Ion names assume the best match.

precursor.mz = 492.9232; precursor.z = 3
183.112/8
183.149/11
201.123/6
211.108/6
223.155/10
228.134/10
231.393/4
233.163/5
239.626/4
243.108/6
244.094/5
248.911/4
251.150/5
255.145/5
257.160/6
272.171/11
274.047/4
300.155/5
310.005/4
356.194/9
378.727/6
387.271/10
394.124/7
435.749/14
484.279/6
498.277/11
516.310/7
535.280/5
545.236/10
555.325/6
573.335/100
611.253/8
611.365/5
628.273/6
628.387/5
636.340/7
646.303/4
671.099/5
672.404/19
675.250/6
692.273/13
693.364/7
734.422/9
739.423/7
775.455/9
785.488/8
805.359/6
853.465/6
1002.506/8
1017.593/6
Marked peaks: 211.108: b2-NH3, 228.134: b2, 244.094: internal-NE, 257.160: y2-NH3, 300.155: internal-GEI, 387.271: y3, 516.310: y4, 545.236: b5, 555.325: y5-H2O, 573.335: y5, 628.273: b6-CH4SO, 672.404: y6, 675.250: b6-NH3, 692.273: b6, 785.488: y7, 805.359: b7
What it could be:
- LNEMGM[+15.9949]LVGEIVR [0.80]
- LNEM[+15.9949]GMLVGEIVR [0.20]
Taxon: Chlorobaculum tepidum

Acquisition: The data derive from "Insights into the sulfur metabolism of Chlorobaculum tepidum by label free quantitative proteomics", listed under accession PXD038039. The material is from Chlorobaculum tepidum TLS. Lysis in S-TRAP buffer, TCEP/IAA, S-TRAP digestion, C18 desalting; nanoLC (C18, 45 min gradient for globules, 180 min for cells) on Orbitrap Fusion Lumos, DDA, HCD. Conditions of this sample: material: whole cell lysate; time: 40 hours post incubation. Peptides were produced with trypsin as the protease. The peptide ions were fragmented by HCD.